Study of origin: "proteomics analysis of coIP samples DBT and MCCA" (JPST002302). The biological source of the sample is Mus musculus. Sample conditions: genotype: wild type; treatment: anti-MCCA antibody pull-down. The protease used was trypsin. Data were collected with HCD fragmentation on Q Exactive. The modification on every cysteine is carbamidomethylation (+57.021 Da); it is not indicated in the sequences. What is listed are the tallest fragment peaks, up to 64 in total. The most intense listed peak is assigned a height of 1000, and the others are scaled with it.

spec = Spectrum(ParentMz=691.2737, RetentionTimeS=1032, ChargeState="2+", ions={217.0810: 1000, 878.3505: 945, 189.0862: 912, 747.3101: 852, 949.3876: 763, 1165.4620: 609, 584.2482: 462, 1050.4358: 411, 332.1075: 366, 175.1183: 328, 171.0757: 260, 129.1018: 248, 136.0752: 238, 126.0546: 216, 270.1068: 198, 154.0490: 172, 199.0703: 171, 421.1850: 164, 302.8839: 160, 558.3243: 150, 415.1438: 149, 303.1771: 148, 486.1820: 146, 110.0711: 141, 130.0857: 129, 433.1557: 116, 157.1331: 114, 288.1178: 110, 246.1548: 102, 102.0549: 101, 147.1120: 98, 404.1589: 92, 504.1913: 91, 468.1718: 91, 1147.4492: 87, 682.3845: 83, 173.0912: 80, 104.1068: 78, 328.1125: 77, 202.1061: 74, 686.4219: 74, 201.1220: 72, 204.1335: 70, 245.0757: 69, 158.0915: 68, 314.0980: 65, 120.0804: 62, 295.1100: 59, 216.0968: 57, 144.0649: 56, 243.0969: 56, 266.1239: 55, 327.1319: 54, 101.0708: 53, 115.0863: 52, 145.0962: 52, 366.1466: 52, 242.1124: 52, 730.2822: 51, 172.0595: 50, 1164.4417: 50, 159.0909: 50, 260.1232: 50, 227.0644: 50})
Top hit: unassigned